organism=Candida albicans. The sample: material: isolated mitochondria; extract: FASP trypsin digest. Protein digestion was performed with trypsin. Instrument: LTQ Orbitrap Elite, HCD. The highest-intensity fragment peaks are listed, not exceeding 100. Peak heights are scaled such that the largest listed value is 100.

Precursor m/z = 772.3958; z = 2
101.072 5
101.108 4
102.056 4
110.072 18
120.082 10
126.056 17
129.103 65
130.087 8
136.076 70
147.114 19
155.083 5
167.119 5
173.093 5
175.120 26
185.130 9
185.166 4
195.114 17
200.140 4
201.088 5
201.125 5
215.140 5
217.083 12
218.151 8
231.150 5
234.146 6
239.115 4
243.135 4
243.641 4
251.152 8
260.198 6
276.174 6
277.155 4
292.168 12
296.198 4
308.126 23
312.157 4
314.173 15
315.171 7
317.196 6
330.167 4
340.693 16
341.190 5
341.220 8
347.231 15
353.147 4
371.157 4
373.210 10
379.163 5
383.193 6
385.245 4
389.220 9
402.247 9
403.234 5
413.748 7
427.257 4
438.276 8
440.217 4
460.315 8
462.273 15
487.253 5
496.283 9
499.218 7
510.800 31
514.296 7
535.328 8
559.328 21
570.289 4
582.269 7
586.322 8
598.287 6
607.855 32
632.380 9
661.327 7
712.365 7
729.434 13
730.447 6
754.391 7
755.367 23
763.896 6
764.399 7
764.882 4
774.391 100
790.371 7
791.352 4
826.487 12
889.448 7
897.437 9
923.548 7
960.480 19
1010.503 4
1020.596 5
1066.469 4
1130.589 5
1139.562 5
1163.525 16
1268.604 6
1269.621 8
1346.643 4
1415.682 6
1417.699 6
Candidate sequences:
  KFEELTETYNAAK - very likely, 90%
Modified residues: none
Chemical formula: C69H106N16O24
Calculated mass: 1542.7566 Da
Precursor mass error: +13.2 ppm
Explained intensity: 25%
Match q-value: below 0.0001
From protein: Tropomyosin (TPM2, A0A1D8PTR7)
Neutral mass: 1542.777 Da
Stretches of unproven order: T6-Y9, N10-A11
Labelled peaks: 101.108 (a1), 102.056 (imm. E), 120.082 (imm. F), 129.103 (y1-H2O), 130.087 (y1-NH3), 136.076 (imm. Y), 147.114 (y1), 200.140 (y2-H2O), 201.125 (y2-NH3), 218.151 (y2), 276.174 (b2), 403.234 (y4), 440.217 (y8-H2O²⁺), 570.289 (y10²⁺), 897.437 (y8), 960.480 (b8-H2O), 1010.503 (y9), 1139.562 (y10), 1268.604 (y11), 1415.682 (y12)